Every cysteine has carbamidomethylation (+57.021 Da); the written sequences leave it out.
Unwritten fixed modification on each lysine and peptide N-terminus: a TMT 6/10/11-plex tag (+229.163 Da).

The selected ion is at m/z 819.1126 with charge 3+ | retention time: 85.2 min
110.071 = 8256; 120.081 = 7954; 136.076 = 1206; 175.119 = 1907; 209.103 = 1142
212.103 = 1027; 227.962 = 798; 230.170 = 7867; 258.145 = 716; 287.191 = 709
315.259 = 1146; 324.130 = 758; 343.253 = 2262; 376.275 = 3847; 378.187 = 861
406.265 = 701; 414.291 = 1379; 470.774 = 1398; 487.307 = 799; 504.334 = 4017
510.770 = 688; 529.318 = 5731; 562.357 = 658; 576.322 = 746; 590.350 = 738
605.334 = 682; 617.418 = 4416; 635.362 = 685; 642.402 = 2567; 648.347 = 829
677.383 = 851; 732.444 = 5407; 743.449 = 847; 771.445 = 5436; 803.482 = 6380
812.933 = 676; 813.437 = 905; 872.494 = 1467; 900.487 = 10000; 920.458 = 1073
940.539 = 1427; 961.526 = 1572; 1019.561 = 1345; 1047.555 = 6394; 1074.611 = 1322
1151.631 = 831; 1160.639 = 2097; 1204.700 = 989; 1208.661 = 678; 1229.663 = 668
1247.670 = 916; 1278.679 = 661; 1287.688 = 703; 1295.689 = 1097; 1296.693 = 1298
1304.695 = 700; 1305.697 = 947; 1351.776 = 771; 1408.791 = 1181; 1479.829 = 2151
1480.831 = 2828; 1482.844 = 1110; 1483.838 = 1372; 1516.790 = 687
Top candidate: LADLEEFISGPNHADIQK [99%]
Modified residues: only the fixed ones
Calculated mass: 2454.3160 Da
Mass error: -0.0 ppm
Backbone bonds with an ion: 16 of 17
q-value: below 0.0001
Protein match: Clathrin heavy chain (Chc, P29742)
Location: 1184-1201
Taxon: Drosophila melanogaster
Observed mass: 2454.316 Da
Residues the ladder does not order: P11-N12
Explained peaks: 376.275 (y1), 504.334 (y2), 617.418 (y3), 732.444 (y4), 803.482 (y5), 940.539 (y6), 470.774 (y6 2+), 1151.631 (y8), 576.322 (y8 2+), 1208.661 (y9), 1295.689 (y10), 648.347 (y10 2+), 343.253 (b1), 414.291 (b2), 529.318 (b3), 642.402 (b4), 771.445 (b5), 900.487 (b6), 1047.555 (b7), 1160.639 (b8), 1247.670 (b9), 1304.695 (b10), 487.307 (y2-NH3), 1229.663 (b9-H2O), 315.259 (a1), 743.449 (a5), 872.494 (a6), 1019.561 (a7), 813.437 (precursor-NH3 3+), 209.103 (internal HA), 212.103 (internal PN), 258.145 (internal ISG), 324.130 (internal HAD), 110.071 (H immonium), 120.081 (F immonium), 230.170 (tag ion), 1296.693 (y10 isotope), 1305.697 (b10 isotope)

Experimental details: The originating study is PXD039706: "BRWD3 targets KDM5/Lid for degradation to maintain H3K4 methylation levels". The sample analysed here came from Drosophila melanogaster. Conditions of this sample: material: embryos; time: 18-24 h after egg laying; extract: anti-HA immunoprecipitation; mixed conditions: BRWD3-HA IP and Oregon-R control IP, 3 replicates each. Digestion was done with trypsin. The instrument was Orbitrap Fusion, and the fragmentation method was HCD.